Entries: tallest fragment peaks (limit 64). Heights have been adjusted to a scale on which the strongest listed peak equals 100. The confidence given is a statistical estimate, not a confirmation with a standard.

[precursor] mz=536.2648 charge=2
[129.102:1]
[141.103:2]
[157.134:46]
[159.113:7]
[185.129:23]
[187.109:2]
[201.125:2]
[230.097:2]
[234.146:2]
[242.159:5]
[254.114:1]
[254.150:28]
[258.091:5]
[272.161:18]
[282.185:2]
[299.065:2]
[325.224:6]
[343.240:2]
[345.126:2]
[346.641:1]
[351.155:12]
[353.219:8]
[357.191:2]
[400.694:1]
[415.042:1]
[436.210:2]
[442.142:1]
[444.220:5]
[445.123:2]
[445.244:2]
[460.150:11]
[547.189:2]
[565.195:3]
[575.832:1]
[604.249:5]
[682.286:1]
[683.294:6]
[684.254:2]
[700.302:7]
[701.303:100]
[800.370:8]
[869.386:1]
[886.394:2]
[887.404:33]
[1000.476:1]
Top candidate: ALSVPC[Carbamidomethyl]SDSK[Label:13C(6)15N(2)]
Posterior probability: 99%
Could also be: none in contention
Mods: carbamidomethylation on C6 and a heavy SILAC label on K10; Molecular formula: C37[13C]6H74N10[15N]2O17S; Monoisotopic mass: 1070.5158 Da; Precursor mass error: -0.7 ppm; Matched intensity: 88%; Cleavages seen: 7 of 9; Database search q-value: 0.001; From protein: Chaperonin GroEL (groEL, P0A6F7); Protein positions: 133-142; Organism: Escherichia coli
Peak annotations:
[129.102:1] [?]
[141.103:2] [?]
[157.134:46] [a2]
[159.113:7] [int(SV-CO)]
[185.129:23] [b2]
[187.109:2] [int(SV)]
[201.125:2] [int(LS)]
[230.097:2] [int(PC[Carbamidomethyl]-CO)]
[234.146:2] [?]
[242.159:5] [y2]
[254.114:1] [?]
[254.150:28] [b3-H2O]
[258.091:5] [int(PC[Carbamidomethyl])]
[272.161:18] [b3]
[282.185:2] [?]
[299.065:2] [?]
[325.224:6] [?]
[343.240:2] [?]
[345.126:2] [int(PC[Carbamidomethyl]S)]
[346.641:1] [?]
[351.155:12] [y6 2+]
[353.219:8] [b4-H2O]
[357.191:2] [y3]
[400.694:1] [y7 2+]
[415.042:1] [?]
[436.210:2] [?]
[442.142:1] [?]
[444.220:5] [y4]
[445.123:2] [?]
[445.244:2] [?]
[460.150:11] [int(PC[Carbamidomethyl]SD)]
[547.189:2] [int(PC[Carbamidomethyl]SDS)]
[565.195:3] [?]
[575.832:1] [?]
[604.249:5] [y5]
[682.286:1] [?]
[683.294:6] [y6-H2O]
[684.254:2] [?]
[700.302:7] [?]
[701.303:100] [y6]
[800.370:8] [y7]
[869.386:1] [y8-H2O]
[886.394:2] [?]
[887.404:33] [y8]
[1000.476:1] [?]

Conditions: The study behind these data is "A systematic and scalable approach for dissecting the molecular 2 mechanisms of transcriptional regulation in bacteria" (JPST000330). Material from Escherichia coli was analysed. The enzyme used for digestion was trypsin. Tandem mass spectra were obtained on LTQ Orbitrap Elite by means of HCD fragmentation.